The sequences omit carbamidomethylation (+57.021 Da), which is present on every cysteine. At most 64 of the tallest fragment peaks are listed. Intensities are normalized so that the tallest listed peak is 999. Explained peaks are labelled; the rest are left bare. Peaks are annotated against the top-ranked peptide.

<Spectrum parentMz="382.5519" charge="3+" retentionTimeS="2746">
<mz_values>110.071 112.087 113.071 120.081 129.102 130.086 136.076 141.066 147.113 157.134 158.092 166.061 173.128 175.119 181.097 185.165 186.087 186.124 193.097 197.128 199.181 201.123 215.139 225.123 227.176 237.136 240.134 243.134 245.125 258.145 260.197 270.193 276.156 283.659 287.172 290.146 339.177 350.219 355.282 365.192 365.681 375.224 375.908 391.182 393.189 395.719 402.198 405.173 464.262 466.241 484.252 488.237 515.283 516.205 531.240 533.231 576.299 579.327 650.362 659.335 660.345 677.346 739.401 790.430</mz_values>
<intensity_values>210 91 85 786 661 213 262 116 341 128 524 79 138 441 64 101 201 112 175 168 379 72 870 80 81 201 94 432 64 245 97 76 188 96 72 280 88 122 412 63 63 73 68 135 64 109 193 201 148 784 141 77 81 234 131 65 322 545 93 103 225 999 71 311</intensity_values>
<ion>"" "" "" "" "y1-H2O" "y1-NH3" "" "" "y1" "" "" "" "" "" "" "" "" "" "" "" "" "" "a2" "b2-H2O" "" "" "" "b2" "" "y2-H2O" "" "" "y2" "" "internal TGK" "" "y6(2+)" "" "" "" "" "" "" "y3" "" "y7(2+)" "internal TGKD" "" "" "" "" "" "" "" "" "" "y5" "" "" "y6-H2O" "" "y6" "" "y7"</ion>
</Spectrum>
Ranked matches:
1. LELITGKDEK [99%]
Elemental formula: C50H88N12O18 | Theoretical neutral mass: 1144.6340 Da | Source protein: Riboflavin biosynthesis protein (GQ588_05930, A0A857DHP4) | Organism: Dehalobacter restrictus | Observed mass: 1144.634 Da | Residues whose order the peaks leave open: L1-E2, G6-K7

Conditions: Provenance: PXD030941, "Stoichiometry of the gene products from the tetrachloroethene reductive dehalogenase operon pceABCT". Origin (species): Dehalobacter restrictus. The protease here was trypsin. MS2 spectra: HCD, acquired on Orbitrap Exploris 480.